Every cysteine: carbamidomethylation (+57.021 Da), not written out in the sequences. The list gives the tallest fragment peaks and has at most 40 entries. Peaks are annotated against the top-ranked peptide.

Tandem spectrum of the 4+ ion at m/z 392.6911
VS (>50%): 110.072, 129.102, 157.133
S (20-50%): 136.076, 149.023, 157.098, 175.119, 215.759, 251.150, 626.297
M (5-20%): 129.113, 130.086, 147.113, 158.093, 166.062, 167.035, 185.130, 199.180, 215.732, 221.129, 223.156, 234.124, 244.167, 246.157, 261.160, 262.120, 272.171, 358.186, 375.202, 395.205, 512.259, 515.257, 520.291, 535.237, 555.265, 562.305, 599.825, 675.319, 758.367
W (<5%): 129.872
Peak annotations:
- 110.072: H immonium
- 129.113: R immonium
- 136.076: Y immonium
- 157.133: a2
- 158.093: y1-NH3
- 175.119: y1
- 185.130: b2
- 246.157: y2
- 375.202: y3
- 512.259: y4
- 675.319: y5
Candidates:
1. ALLHSSHM[Oxidation]YHEAR | high, 99%
Modifications: oxidation on M8; Formula: C67H102N22O20S; Precursor error: -0.5 ppm; Bond coverage: 6 of 12; Protein: Dihydrolipoyl dehydrogenase (LOC100823154, I1HF32); Protein's organism: Brachypodium distachyon; Precursor neutral mass: 1566.735 Da; Order not fixed by the main ion series: A1-L2, L3-M8

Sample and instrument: The sample was sourced from Brachypodium distachyon. Recorded for this sample: material: leaf; health: healthy; extract: co-immunoprecipitation eluate, in-gel trypsin digest. Enzyme used for proteolysis: trypsin. Data acquired on Q Exactive HF. Note that fragments of known charge are reported as if singly charged.